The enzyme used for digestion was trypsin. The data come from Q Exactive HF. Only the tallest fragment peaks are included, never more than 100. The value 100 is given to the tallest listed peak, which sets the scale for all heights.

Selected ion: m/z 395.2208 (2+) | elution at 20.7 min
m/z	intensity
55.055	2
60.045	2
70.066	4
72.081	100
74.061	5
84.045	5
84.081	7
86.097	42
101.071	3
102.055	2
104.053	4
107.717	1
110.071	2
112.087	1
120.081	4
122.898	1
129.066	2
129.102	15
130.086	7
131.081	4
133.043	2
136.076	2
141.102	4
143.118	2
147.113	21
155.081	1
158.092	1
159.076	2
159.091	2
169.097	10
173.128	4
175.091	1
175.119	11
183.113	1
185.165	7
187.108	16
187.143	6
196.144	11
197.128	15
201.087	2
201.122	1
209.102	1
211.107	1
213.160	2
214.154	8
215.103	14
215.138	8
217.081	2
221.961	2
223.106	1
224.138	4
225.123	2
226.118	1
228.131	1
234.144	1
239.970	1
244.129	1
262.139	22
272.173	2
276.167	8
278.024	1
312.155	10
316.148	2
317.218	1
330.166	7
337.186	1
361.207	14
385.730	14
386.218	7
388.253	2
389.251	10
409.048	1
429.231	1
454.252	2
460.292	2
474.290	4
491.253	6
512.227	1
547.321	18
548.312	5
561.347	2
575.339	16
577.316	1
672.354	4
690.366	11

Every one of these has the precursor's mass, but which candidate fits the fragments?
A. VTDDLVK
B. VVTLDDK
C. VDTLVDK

C, VDTLVDK. The matched b and y ions number 5 for A, 3 for B and 9 for C.

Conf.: 99%
Fragment ions: 72.08: immonium V | 74.06: immonium T | 84.08: immonium K-NH3 | 86.10: immonium L/I | 129.10: y1-H2O | 130.09: y1-NH3 | 147.11: y1 | 185.17: LV-CO internal | 187.11: a2 | 187.14: TL-CO internal | 197.13: TL-H2O internal | 213.16: LV internal | 215.10: b2 | 215.14: TL internal | 217.08: DT internal | 244.13: y2-H2O | 262.14: y2 | 312.16: DTL-H2O internal | 316.15: b3 | 330.17: DTL internal | 361.21: y3 | 386.22: precursor-H2O++ | 429.23: b4 | 474.29: y4 | 575.34: y5 | 672.35: y6-H2O | 690.37: y6